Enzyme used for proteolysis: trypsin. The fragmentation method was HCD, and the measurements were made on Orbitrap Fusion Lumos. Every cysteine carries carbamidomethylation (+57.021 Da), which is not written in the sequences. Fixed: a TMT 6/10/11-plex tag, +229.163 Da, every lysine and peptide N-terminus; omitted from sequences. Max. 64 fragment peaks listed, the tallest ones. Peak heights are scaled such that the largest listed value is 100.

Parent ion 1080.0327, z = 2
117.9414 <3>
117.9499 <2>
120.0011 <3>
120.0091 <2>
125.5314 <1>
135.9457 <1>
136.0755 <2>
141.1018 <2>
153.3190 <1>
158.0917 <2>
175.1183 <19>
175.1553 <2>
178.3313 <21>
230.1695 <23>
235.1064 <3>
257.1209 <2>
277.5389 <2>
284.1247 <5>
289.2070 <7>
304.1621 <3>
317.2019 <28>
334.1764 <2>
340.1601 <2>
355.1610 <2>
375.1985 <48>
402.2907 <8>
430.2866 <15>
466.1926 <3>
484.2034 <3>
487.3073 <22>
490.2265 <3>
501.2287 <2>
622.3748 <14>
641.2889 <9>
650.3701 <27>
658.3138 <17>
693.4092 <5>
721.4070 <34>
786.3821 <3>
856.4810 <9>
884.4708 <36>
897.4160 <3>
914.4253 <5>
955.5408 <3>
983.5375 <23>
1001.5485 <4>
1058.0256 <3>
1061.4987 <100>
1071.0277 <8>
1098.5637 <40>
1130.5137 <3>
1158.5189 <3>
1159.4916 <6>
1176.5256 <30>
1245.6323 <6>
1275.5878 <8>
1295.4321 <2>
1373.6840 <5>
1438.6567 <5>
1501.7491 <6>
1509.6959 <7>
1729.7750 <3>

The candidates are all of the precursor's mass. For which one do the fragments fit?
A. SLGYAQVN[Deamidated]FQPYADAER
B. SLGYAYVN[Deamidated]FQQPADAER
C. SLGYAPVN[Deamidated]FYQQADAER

Best fit: B

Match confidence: 99%
Ions assigned:
136.0755	Y immonium
158.0917	y1-17
175.1183	y1
230.1695	whole tag
235.1064	int YA
284.1247	int PAD
289.2070	a1
304.1621	y2
317.2019	b1
334.1764	int LGY
355.1610	int PADA
375.1985	y3
402.2907	a2
430.2866	b2
484.2034	int PADAE
487.3073	b3
490.2265	y4
622.3748	a4
641.2889	y6-17
650.3701	b4
658.3138	y6
693.4092	a5
721.4070	b5
856.4810	a6
884.4708	b6
914.4253	y8
955.5408	a7
983.5375	b7
1061.4987	y9
1071.0277	parent-18^2+
1098.5637	b8
1158.5189	y10-18
1159.4916	y10-17
1176.5256	y10
1245.6323	b9
1275.5878	y11
1373.6840	b10
1438.6567	y12
1501.7491	b11
1509.6959	y13
1729.7750	y15